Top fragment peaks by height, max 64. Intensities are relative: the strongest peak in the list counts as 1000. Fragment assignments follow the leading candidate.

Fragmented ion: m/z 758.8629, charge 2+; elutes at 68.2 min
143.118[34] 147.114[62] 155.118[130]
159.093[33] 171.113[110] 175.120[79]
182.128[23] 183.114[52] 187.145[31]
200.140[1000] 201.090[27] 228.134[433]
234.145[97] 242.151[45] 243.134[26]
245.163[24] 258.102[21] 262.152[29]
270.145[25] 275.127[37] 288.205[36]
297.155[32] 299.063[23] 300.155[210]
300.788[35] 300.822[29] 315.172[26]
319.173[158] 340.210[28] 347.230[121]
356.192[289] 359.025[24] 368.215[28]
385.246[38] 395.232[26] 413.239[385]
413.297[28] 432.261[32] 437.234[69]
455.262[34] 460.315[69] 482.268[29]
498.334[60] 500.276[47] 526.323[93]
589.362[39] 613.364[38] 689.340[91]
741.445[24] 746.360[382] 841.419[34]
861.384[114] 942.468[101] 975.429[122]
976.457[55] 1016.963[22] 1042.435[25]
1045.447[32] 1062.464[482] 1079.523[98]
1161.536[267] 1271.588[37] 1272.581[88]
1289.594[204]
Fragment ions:
m/z 175.120: y(1)
m/z 262.152: y(2)
m/z 319.173: y(3)
m/z 432.261: y(4)
m/z 689.340: y(6)
m/z 746.360: y(7)
m/z 861.384: y(8)
m/z 975.429: y(9)
m/z 1062.464: y(10)
m/z 1161.536: y(11)
m/z 1289.594: y(12)
m/z 228.134: b(2)
m/z 356.192: b(3)
m/z 455.262: b(4)
m/z 1045.447: y(10)-NH3
m/z 1271.588: y(12)-H2O
m/z 1272.581: y(12)-NH3
m/z 200.140: a(2)
m/z 143.118: int. LG-CO
m/z 171.113: int. LG
m/z 242.151: int. IQ
Possible peptides:
1) [+57.0215]-GIQVSNDGPC[+57.0215]LGSR, medium
Observed mass: 1515.711 Da

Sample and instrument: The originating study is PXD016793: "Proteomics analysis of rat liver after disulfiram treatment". The origin of the sample is Rattus norvegicus. Conditions of this sample: strain: Sprague-Dawley; material: liver; treatment: disulfiram; dose: 100 mg/kg body weight; medium: standard diet; time: 12 weeks. The protease used was trypsin. The fragmentation method was HCD, and the measurements were made on Q Exactive.